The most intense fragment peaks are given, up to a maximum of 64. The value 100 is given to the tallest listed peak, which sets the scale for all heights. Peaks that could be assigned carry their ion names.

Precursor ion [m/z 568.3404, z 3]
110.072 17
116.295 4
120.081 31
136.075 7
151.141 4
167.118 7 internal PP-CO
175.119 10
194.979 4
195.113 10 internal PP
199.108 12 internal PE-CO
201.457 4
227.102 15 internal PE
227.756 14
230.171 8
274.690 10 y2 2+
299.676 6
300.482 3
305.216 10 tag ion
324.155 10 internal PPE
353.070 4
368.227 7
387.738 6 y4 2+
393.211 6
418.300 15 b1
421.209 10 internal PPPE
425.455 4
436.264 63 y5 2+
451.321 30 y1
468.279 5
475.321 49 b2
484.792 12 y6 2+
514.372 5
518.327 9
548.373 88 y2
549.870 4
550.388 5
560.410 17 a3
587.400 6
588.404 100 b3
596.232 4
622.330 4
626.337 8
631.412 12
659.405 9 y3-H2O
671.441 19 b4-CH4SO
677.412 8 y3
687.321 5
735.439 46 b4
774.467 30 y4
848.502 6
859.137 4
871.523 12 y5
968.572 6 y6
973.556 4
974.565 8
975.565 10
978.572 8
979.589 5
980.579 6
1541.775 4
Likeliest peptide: [+304.2071]-LGLM[+15.9949]PPPEPK[+304.2071]
Probability: 99%
Modified residues: a TMTpro tag on the N-terminus, oxidation on M4 and a TMTpro tag on K10 | Precursor mass error: +0.5 ppm | Backbone bonds with an ion: 9 of 9 | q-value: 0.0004 | Protein match: U4/U6 small nuclear ribonucleoprotein Prp3 (PRPF3, O43395) | Organism: Homo sapiens

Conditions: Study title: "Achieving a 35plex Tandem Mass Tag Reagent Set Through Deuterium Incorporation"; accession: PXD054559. The sample derives from Homo sapiens. Experimental condition: material: cells. The protease used was trypsin. The experiment used HCD for fragmentation.